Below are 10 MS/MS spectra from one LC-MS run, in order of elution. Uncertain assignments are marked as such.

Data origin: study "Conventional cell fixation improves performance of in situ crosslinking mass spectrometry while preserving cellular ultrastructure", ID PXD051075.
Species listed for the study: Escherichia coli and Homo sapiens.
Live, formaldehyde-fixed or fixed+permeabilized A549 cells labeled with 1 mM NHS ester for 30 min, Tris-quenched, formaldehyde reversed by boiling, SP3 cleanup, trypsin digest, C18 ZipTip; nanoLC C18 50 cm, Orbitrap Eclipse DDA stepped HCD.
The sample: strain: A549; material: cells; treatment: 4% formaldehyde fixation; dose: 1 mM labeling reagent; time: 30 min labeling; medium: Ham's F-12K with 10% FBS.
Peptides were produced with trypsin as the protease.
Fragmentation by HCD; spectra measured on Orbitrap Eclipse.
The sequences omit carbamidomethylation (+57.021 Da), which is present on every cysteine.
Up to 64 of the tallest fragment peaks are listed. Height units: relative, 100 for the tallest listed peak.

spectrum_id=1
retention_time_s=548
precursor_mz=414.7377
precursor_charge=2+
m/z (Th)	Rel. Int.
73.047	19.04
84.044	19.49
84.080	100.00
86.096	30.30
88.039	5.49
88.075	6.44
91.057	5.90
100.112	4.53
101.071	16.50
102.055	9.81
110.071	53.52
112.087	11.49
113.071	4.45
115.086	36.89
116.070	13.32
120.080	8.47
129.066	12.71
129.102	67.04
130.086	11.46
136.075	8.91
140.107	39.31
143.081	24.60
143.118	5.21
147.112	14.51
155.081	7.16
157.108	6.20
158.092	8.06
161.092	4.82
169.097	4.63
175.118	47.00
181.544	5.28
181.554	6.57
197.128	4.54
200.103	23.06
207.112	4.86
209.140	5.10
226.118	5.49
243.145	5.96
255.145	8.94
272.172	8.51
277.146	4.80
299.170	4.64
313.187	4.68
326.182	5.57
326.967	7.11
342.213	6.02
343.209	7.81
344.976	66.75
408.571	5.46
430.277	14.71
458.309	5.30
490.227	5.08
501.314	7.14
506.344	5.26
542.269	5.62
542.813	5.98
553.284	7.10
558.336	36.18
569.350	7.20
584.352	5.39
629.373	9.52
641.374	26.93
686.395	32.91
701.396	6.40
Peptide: AAGAGAAK(prop)R
Chance of being right: 90%
Runners-up: none in contention
Precursor error: -0.6 ppm
Bond coverage: 6 of 8
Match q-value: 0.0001
Interpreted peaks: 112.09 [immonium R-NH3] | 115.09 [a2] | 143.08 [b2] | 157.11 [y1-H2O] | 158.09 [y1-NH3] | 175.12 [y1] | 200.10 [b3] | 342.21 [y2-NH3] | 430.28 [y3] | 501.31 [y4] | 558.34 [y5] | 629.37 [y6] | 686.40 [y7]

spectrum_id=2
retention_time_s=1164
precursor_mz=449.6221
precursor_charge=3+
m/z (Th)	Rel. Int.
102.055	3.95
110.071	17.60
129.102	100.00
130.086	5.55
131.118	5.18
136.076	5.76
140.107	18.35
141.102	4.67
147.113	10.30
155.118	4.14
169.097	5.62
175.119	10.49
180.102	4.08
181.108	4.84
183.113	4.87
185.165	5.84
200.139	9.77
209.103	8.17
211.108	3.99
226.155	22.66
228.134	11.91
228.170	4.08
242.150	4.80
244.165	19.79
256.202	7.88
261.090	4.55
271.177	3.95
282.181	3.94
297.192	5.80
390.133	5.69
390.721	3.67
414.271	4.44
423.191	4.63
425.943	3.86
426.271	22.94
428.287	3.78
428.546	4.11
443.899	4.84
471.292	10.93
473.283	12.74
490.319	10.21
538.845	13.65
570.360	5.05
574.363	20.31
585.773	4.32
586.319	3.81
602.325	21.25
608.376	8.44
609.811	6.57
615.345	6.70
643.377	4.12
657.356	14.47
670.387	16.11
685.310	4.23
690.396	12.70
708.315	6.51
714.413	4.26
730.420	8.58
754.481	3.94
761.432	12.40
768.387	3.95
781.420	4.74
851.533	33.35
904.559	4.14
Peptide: AKAPKPK(prop)AAK(prop)PK
Chance of being right: 90%
Runners-up: none in contention
Precursor error: -0.1 ppm
Bond coverage: 10 of 11
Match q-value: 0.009
Interpreted peaks: 129.10 [y1-H2O] | 130.09 [y1-NH3] | 147.11 [y1] | 183.11 [b2-NH3] | 200.14 [b2] | 226.16 [y2-H2O] | 244.17 [y2] | 271.18 [b3] | 297.19 [b6(2+)] | 425.94 [y11(3+)] | 426.27 [y7(2+)] | 428.29 [y3] | 490.32 [y8(2+)] | 538.85 [y9(2+)] | 570.36 [y5] | 574.36 [y10(2+)] | 608.38 [int(PK(prop)AAK(prop))] | 754.48 [y6] | 851.53 [y7]

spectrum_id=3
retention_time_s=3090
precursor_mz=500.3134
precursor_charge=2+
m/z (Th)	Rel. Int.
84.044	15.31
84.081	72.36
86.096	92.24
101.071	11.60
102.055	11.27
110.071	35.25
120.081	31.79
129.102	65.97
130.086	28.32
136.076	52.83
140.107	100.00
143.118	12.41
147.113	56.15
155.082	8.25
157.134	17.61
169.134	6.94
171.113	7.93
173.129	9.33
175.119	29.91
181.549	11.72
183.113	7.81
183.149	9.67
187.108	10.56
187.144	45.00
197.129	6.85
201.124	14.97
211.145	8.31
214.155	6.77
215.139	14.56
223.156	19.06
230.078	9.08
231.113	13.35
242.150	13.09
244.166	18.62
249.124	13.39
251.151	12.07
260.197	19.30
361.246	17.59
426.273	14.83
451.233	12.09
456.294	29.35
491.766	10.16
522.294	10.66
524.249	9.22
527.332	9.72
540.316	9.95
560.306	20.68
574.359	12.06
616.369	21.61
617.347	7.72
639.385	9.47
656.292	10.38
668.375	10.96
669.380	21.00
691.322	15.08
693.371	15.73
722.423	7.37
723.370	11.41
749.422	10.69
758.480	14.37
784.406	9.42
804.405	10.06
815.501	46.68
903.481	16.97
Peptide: K(prop)GK(prop)NVTLK
Chance of being right: 65%
Runners-up: (prop)-KGK(prop)NVTLK [25%]
Positional isomers that this scan does not fully resolve.
Interpreted peaks, assuming the first: 84.08 [immonium K-NH3] | 86.10 [immonium L/I] | 129.10 [y1-H2O] | 130.09 [y1-NH3] | 147.11 [y1] | 157.13 [a1] | 214.16 [a2] | 242.15 [b2] | 260.20 [y2] | 361.25 [y3] | 426.27 [b3] | 540.32 [b4] | 574.36 [y5] | 639.39 [b5] | 722.42 [b6-H2O] | 758.48 [y6] | 815.50 [y7]

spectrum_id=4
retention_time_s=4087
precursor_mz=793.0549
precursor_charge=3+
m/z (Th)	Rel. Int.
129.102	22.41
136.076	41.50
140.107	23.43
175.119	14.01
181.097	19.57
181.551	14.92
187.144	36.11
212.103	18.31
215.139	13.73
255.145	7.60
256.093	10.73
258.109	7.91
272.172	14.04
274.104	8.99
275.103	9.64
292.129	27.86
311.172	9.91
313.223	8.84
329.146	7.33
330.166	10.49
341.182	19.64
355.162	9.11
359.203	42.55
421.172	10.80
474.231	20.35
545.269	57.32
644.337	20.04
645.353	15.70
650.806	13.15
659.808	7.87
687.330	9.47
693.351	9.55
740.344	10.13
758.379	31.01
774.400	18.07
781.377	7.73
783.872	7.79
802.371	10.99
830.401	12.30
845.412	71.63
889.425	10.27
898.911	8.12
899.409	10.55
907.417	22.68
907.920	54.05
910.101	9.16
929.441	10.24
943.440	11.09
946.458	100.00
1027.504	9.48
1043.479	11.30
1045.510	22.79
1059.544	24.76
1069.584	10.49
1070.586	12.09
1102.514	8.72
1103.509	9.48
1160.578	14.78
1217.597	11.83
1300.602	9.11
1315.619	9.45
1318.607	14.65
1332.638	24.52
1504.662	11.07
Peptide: not identified

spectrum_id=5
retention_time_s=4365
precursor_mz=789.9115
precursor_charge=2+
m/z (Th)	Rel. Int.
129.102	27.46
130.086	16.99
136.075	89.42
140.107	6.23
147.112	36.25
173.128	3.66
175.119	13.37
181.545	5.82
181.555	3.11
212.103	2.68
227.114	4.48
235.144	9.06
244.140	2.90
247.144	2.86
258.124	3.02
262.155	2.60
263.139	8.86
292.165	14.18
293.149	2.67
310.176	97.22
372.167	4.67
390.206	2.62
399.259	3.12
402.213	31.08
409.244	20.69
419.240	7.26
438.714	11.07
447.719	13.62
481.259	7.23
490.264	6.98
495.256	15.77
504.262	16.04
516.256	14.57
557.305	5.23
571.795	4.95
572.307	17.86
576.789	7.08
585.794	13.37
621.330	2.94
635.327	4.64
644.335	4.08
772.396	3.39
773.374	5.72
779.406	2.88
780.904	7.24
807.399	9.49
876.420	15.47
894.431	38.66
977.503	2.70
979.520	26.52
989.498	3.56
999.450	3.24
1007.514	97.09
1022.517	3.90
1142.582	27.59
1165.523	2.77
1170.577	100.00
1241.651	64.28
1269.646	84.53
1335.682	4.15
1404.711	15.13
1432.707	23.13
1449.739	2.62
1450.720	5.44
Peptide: SRK(prop)ESYSIYVYK
Chance of being right: 90%
Runners-up: none in contention
Precursor error: -0.3 ppm
Bond coverage: 9 of 11
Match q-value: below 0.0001
Interpreted peaks: 129.10 [y1-H2O] | 130.09 [y1-NH3] | 136.08 [immonium Y] | 147.11 [y1] | 227.11 [b2-NH3] | 235.14 [int(YV-CO)] | 244.14 [b2] | 263.14 [int(YV)] | 292.17 [y2-H2O] | 293.15 [y2-NH3] | 310.18 [y2] | 409.24 [y3] | 438.71 [b7-H2O(2+)] | 447.72 [b7(2+)] | 495.26 [b8-H2O(2+)] | 504.26 [b8(2+)] | 557.31 [b4] | 572.31 [y4] | 576.79 [b9-H2O(2+)] | 585.79 [b9(2+)] | 635.33 [b10(2+)] | 644.34 [b5] | 779.41 [a6] | 780.90 [precursor-H2O(2+)] | 807.40 [b6] | 876.42 [b7-H2O] | 894.43 [b7] | 979.52 [a8] | 989.50 [b8-H2O] | 1007.51 [b8] | 1022.52 [y8] | 1142.58 [a9] | 1170.58 [b9] | 1241.65 [a10] | 1269.65 [b10] | 1335.68 [y10] | 1404.71 [a11] | 1432.71 [b11]

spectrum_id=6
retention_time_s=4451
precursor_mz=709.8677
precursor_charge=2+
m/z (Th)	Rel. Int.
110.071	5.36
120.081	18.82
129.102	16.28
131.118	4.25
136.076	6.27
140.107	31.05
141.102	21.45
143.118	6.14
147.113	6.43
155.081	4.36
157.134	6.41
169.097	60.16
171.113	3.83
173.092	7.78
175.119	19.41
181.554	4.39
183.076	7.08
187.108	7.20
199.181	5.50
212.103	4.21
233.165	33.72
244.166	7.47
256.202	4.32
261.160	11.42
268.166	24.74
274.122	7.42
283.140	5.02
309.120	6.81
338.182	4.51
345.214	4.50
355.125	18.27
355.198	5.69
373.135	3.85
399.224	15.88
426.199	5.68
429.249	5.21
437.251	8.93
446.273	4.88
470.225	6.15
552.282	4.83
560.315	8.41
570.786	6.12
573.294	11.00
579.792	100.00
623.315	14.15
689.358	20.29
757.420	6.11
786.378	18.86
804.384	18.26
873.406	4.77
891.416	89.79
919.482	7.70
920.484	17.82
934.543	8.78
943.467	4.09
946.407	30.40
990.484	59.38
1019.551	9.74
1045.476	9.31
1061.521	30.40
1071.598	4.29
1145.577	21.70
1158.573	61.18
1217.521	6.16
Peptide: FLPAVSDENSK(prop)R
Chance of being right: 90%
Runners-up: none in contention
Precursor error: +0.5 ppm
Bond coverage: 9 of 11
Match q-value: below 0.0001
Interpreted peaks: 120.08 [immonium F] | 141.10 [int(PA-CO)] | 143.12 [int(AV-CO)] | 169.10 [int(PA)] | 171.11 [int(AV)] | 175.12 [y1] | 187.11 [int(VS)] | 233.17 [a2] | 261.16 [b2] | 268.17 [int(PAV)] | 355.20 [int(PAVS)] | 429.25 [b4] | 446.27 [y3] | 470.23 [int(PAVSD)] | 560.32 [y4] | 570.79 [y10-H2O(2+)] | 579.79 [y10(2+)] | 689.36 [y5] | 786.38 [y6-H2O] | 804.38 [y6] | 873.41 [y7-H2O] | 891.42 [y7] | 990.48 [y8] | 1061.52 [y9] | 1158.57 [y10]

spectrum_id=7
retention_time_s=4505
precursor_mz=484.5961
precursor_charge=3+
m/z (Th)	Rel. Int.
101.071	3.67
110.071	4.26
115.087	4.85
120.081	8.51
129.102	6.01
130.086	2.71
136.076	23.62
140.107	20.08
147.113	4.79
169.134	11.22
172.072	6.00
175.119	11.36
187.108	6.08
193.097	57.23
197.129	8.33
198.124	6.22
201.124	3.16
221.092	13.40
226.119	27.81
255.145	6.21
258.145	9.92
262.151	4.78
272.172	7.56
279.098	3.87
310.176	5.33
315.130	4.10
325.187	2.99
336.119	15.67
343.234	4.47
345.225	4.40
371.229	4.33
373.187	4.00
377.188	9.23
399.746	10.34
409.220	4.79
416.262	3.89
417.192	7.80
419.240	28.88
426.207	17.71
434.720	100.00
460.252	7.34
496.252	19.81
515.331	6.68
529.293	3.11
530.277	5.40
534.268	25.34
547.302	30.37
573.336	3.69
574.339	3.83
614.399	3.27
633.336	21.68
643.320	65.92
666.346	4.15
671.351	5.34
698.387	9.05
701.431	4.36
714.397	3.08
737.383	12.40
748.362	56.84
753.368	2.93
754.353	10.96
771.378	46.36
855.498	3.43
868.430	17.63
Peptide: RMELK(prop)ADQLYK selected as M+1
Chance of being right: 40%
Runners-up: none in contention
Interpreted peaks: 101.07 [immonium Q] | 129.10 [y1-H2O] | 130.09 [y1-NH3] | 136.08 [immonium Y] | 147.11 [y1] | 310.18 [y2] | 417.19 [b3] | 530.28 [b4] | 666.35 [y5] | 714.40 [b5] | 737.38 [y6]

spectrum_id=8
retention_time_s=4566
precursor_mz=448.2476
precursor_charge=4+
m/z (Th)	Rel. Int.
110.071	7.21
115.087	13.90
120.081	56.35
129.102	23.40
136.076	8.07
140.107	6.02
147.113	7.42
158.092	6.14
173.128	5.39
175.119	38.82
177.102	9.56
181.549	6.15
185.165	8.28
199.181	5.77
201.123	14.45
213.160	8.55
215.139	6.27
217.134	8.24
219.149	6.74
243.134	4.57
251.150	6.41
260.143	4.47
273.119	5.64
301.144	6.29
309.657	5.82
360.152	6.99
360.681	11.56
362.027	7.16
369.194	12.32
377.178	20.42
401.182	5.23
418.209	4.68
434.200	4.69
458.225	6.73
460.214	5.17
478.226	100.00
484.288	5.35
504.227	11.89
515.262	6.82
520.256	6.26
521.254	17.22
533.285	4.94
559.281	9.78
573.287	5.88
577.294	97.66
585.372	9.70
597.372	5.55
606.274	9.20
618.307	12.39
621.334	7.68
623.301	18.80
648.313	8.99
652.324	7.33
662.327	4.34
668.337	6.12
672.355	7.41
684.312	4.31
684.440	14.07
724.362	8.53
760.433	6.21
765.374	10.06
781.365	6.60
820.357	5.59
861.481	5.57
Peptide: LTKN(deam)DVVGTTYLHLSK
Chance of being right: 85%
Runners-up: none in contention
Precursor error: -0.5 ppm
Bond coverage: 8 of 15
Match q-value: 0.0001
Interpreted peaks: 110.07 [immonium H] | 129.10 [y1-H2O] | 136.08 [immonium Y] | 147.11 [y1] | 215.14 [b2] | 484.29 [y4] | 573.29 [b5] | 597.37 [y5] | 672.36 [b6] | 760.43 [y6] | 861.48 [y7]

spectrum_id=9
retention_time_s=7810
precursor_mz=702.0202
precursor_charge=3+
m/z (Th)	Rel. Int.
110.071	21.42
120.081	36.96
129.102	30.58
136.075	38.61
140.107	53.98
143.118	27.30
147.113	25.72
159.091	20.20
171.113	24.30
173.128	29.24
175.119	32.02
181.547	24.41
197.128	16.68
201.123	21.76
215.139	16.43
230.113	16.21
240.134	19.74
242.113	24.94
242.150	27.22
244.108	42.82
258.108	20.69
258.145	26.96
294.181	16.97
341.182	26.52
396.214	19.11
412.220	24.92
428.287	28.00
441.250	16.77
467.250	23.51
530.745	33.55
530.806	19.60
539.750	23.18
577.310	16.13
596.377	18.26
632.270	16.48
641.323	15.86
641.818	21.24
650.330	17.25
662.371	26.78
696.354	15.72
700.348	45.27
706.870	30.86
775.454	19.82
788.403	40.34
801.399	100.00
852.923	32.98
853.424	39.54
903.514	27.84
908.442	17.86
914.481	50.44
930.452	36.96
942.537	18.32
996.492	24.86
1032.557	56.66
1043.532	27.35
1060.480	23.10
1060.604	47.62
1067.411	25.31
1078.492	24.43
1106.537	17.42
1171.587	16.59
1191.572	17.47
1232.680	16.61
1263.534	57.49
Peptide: LGTQEYLQQLESHMK(prop)SR
Chance of being right: 85%
Runners-up: none in contention
Precursor error: -1.5 ppm
Bond coverage: 11 of 16
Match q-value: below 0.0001
Interpreted peaks: 110.07 [immonium H] | 136.08 [immonium Y] | 143.12 [a2] | 171.11 [b2] | 175.12 [y1] | 577.31 [y4] | 641.32 [y10-H2O(2+)] | 641.82 [y10-NH3(2+)] | 650.33 [y10(2+)] | 696.35 [precursor-NH3(3+)] | 706.87 [y11(2+)] | 788.40 [y12(2+)] | 801.40 [y6] | 852.92 [y13(2+)] | 853.42 [y13(2+) isotope] | 908.44 [y14-NH3(2+)] | 930.45 [y7] | 1043.53 [y8] | 1171.59 [y9]

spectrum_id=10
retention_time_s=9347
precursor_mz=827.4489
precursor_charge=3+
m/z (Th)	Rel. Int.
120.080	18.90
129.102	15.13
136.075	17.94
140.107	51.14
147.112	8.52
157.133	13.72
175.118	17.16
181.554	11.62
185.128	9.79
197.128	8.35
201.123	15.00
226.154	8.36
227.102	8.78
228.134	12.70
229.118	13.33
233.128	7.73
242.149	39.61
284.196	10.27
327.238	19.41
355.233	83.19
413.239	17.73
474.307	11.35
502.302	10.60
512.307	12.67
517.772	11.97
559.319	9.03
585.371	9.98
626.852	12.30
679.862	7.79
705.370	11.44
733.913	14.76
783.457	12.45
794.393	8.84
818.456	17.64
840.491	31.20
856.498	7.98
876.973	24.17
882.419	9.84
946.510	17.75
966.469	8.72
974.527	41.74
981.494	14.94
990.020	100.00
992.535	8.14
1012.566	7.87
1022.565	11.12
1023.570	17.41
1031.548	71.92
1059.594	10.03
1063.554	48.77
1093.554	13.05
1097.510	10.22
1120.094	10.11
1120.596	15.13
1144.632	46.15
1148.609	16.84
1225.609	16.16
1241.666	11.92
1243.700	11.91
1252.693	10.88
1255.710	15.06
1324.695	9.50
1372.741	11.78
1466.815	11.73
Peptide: K(prop)GIFPEPERDPVIQICSLGLR
Chance of being right: 85%
Runners-up: none in contention
Precursor error: -0.3 ppm
Bond coverage: 11 of 20
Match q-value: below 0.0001
Interpreted peaks: 120.08 [immonium F] | 157.13 [a1] | 175.12 [y1] | 197.13 [int(PV)] | 201.12 [int(SL)] | 227.10 [int(PE)] | 242.15 [b2] | 284.20 [int(LGL)] | 327.24 [a3] | 355.23 [b3] | 474.31 [a4] | 502.30 [b4] | 705.37 [y6] | 818.46 [y7] | 876.97 [y15(2+)] | 946.51 [y8] | 990.02 [y17(2+)] | 1059.59 [y9] | 1063.55 [y18(2+)] | 1120.09 [y19(2+)] | 1120.60 [y19(2+) isotope] | 1148.61 [y20(2+)] | 1225.61 [b10] | 1255.71 [y11]